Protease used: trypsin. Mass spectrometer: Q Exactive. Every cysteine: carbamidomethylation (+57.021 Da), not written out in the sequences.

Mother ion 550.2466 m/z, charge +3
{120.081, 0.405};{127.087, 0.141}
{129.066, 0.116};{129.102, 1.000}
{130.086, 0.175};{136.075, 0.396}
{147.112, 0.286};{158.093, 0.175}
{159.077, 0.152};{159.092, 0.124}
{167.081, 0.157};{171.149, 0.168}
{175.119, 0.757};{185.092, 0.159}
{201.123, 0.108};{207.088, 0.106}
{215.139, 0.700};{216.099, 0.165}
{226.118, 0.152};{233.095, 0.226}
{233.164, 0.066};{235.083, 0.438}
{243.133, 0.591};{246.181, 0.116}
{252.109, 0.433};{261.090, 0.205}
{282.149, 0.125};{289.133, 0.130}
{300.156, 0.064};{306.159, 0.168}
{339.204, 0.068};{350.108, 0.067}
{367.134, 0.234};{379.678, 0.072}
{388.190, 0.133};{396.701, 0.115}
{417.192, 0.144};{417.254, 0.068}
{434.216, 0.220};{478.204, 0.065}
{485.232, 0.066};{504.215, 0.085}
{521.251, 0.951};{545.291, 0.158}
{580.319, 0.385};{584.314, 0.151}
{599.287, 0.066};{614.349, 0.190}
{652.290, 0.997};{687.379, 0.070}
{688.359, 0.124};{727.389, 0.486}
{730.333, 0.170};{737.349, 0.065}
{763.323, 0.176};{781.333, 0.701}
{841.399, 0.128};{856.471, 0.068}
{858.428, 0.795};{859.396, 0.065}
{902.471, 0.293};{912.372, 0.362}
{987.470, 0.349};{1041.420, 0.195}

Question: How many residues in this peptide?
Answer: Peptide length = 13 residues.

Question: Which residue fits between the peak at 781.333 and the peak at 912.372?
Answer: For a gap of 131.039, the match is methionine (M), with residue mass 131.040.

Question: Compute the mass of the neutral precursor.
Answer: 1647.718 Da, calculated as (m/z − 1.00728) × 3.

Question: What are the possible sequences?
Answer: NHDKLEMEMSQMR
Certainty: secure, 99%

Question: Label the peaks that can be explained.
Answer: y1 = 175.119, y2 = 306.159, y3 = 434.216, y4 = 521.251, y5 = 652.290, y6 = 781.333, y7 = 912.372, y8 = 1041.420, b2 = 252.109, b3 = 367.134, y1-17 = 158.093, y2-17 = 289.133, y3-17 = 417.192, y6-18 = 763.323, b2-17 = 235.083, b3-17 = 350.108, b4-17 = 478.204

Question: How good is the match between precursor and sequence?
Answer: The deviation from the calculated m/z of 550.2462 is +0.8 ppm.